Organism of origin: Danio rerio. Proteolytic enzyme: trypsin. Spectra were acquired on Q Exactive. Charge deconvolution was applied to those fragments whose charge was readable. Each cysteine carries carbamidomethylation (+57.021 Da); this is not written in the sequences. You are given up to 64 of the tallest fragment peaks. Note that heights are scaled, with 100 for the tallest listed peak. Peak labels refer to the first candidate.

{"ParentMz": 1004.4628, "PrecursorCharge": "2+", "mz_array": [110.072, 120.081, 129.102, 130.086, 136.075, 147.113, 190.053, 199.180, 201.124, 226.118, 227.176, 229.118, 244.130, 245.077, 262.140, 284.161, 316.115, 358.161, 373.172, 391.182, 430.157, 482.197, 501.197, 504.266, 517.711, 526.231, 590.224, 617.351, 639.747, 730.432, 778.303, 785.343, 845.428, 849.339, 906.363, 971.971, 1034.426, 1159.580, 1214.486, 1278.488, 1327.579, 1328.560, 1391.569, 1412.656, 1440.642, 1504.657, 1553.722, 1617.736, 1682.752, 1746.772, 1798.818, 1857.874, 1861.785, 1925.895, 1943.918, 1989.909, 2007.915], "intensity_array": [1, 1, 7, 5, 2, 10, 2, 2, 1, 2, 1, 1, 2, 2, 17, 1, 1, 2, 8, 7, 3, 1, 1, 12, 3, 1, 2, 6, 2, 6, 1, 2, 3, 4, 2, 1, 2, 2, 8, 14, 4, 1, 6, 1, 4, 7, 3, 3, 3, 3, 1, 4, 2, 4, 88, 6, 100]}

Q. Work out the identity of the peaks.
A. y1 +K 147.113, y2 +D 262.140, y3 +E 391.182, y4 +L 504.266, y5 +L 617.351, y6 +L 730.432, y11 1159.580, b1 +(+42.01)-M(+15.99) 190.053, b4 +ERD 590.224, b6 +ST 778.303, b7 +A 849.339, b8 +G 906.363, b9^2+ +G 482.197, b10 +A 1034.426, b10^2+ 517.711, b12 +ED 1278.488, b12^2+ 639.747, b13 +L 1391.569, b14 +L 1504.657, b15 +L 1617.736, b16 +E 1746.772, y1-H2O 129.102, y1-NH3 130.086, y2-H2O 244.130, y3-H2O 373.172, b7-CH4SO 785.343, b12-CH4SO 1214.486, b13-CH4SO 1327.579, prec 2007.915, int AED 316.115, int EDL 358.161

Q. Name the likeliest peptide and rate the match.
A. (+42.01)-M(+15.99)ERDSTAGGAEDLLLEDK (0.99)

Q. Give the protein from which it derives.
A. Sodium/potassium-transporting ATPase subunit beta (atp1b4, E7F9R1), residues 1 to 18.

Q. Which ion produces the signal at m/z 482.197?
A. m/z 482.197 = b9^2+; the first 9 residues (MERDSTAGG), charge 2+.

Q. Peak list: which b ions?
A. b1, b4, b6, b7, b8, b9, b10, b12, b13, b14, b15 and b16.

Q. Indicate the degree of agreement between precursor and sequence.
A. The error is +0.4 ppm, given a calculated m/z of 1004.4624.